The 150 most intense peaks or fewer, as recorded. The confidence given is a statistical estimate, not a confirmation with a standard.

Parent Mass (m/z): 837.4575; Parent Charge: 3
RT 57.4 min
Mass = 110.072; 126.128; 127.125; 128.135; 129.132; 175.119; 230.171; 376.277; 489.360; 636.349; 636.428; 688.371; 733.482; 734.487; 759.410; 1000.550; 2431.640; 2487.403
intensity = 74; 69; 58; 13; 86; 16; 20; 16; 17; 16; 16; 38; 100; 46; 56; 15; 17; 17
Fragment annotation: y1 +K[+229.1629] (376.277), y2 +I (489.360), y3 +F (636.428), y4 +P (733.482), b4 (688.371), b5 +A (759.410), b7 +IQ (1000.550), imm. H (110.072), intact tag (230.171), tag reporter (126.128), tag reporter (127.125), tag reporter (128.135), tag reporter (129.132), y4 isotope (734.487)
Match: [+229.1629]-TLDEAIQTGVDNPGHPFIK[+229.1629] (confidence 0.90)
Error: -3.0 ppm; Share of listed intensity explained: 90%; Cleavages seen: 7 of 18; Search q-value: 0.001; Protein's organism: Danio rerio; Precursor neutral mass: 2509.351 Da

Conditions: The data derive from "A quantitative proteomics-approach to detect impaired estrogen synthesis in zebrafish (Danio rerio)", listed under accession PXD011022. Origin (species): Danio rerio. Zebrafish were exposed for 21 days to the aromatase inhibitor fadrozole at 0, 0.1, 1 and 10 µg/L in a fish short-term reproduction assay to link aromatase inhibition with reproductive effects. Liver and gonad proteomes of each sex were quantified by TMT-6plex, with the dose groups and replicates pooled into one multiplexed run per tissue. The sample: material: liver; time: 21 days exposure. The peptides come from proteins digested with trypsin. The mass spectrometer was Q Exactive.